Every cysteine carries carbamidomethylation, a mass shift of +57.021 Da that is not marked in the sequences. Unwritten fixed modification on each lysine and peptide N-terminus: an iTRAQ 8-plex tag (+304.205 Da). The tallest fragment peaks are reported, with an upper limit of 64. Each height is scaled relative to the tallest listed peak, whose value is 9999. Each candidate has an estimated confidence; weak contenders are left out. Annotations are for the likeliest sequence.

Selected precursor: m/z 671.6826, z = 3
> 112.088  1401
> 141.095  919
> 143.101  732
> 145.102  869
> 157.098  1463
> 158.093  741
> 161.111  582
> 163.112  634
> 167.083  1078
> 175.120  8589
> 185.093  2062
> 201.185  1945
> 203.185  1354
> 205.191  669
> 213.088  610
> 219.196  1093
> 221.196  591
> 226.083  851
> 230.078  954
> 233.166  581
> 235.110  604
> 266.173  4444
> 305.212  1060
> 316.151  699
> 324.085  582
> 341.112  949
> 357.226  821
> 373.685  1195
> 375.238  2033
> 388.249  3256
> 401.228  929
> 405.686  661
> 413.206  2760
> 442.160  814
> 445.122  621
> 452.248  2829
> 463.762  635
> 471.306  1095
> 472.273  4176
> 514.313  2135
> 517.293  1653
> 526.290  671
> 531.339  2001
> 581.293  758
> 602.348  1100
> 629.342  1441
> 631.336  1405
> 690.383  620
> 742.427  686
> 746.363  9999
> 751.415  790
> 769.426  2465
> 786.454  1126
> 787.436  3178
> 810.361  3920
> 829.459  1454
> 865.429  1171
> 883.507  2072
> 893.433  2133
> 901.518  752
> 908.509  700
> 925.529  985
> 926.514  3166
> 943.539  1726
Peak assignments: 112.09 (immonium R-NH3) | 158.09 (y1-NH3) | 175.12 (y1) | 266.17 (y4(2+)) | 305.21 (cleaved tag) | 316.15 (SLD internal) | 357.23 (LSR internal) | 401.23 (y3-NH3) | 413.21 (PSLD internal) | 452.25 (b1) | 463.76 (y8-NH3(2+)) | 472.27 (y8(2+)) | 514.31 (y4-NH3) | 517.29 (b2-CH4SO) | 526.29 (PSLDL internal) | 531.34 (y4) | 581.29 (b2) | 602.35 (y10(2+)) | 629.34 (y5-NH3) | 631.34 (b3-CH4SO) | 742.43 (y6-NH3) | 746.36 (b4-CH4SO) | 810.36 (b4) | 829.46 (y7-NH3) | 893.43 (b5-CH4SO) | 925.53 (y8-H2O) | 926.51 (y8-NH3) | 943.54 (y8)
Potential peptides:
* M[Oxidation]ENDFLPSLDLSRR (0.90)
Mods: oxidation on M1 | Chemical formula: C79[13C]7H141N24[15N]O28S | Calculated mass: 2012.0304 Da | Error: -2.2 ppm | Cleavages seen: 6 of 13 | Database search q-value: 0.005 | Protein match: Inositol polyphosphate 5-phosphatase OCRL (Ocrl, D3ZGS3) | Position in protein: 558-571

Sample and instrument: The sample was sourced from Rattus rattus. The sample: material: INS-1E insulinoma cells; strain: INS-1E. Peptides were generated by digestion with trypsin. The instrument in this experiment was LTQ Orbitrap Velos; ions were fragmented by HCD.